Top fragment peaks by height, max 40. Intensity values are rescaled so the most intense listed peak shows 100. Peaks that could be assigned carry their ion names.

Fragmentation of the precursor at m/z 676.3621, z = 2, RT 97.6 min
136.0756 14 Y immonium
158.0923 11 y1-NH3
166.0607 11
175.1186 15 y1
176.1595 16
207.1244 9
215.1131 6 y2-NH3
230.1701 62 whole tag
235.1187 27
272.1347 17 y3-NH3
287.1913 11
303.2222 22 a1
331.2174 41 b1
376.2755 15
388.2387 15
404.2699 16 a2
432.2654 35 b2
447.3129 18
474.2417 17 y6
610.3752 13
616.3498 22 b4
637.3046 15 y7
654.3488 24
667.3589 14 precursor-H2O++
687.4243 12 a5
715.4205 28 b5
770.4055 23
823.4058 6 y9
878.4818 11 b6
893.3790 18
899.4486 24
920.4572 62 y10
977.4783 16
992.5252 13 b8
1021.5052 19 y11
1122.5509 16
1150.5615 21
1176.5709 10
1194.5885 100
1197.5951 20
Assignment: [TMT6plex]-TTPSVYGGAGGR
Certainty: 0.99
PTMs: a TMT 6/10/11-plex tag on the N-terminus | Chemical formula: C55[13C]4H95N16[15N]O19 | Backbone bonds with an ion: 8 of 11 | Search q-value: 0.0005 | Observed mass: 1350.710 Da | Termini: one end was not made by the enzyme | Order taken from the database: A9-G11

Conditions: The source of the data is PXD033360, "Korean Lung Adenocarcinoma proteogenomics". Taxonomy: Homo sapiens. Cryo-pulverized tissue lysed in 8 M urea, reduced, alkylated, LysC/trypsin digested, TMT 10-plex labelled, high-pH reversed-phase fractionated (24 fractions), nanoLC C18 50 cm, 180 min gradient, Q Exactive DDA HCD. The proteins were cleaved with trypsin. Recorded with HCD fragmentation (instrument: Q Exactive).